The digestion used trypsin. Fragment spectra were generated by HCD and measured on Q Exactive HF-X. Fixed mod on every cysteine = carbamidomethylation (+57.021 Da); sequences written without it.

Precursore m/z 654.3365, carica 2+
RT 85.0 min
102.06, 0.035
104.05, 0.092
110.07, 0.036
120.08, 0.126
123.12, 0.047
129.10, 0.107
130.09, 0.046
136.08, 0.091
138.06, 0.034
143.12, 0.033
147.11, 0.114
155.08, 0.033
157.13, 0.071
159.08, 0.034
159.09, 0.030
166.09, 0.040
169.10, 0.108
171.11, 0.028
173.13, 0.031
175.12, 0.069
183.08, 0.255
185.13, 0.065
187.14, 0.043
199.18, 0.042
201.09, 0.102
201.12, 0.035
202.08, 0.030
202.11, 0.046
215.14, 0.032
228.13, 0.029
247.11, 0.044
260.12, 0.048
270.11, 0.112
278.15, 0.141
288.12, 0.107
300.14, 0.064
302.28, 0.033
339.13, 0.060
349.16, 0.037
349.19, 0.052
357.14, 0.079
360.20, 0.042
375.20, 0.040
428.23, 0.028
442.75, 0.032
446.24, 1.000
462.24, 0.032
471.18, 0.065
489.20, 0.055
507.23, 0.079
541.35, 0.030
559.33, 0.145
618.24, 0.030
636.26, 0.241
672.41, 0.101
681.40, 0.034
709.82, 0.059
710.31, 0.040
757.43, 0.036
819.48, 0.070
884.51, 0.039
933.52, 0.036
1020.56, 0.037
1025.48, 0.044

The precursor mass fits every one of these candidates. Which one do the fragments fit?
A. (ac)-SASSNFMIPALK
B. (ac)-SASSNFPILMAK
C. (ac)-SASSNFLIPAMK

Answer: C ((ac)-SASSNFLIPAMK). b and y ion matches: 9 for A, 10 for B and 13 for C.

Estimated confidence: 99%
Peak identities: [(102.06, "a1"), (104.05, "immonium M"), (120.08, "immonium F"), (129.10, "y1-H2O"), (130.09, "y1-NH3"), (147.11, "y1"), (159.08, "int. AS"), (169.10, "int. PA"), (183.08, "b2-H2O"), (201.09, "b2"), (202.08, "int. SN"), (260.12, "a3"), (270.11, "b3-H2O"), (278.15, "y2"), (288.12, "b3"), (300.14, "int. PAM"), (349.19, "y3"), (357.14, "b4-H2O"), (375.20, "int. NFL"), (428.23, "y4-H2O"), (446.24, "y4"), (462.24, "int. SNFL"), (471.18, "b5-H2O"), (489.20, "b5"), (559.33, "y5"), (636.26, "b6"), (672.41, "y6"), (819.48, "y7"), (933.52, "y8"), (1020.56, "y9")]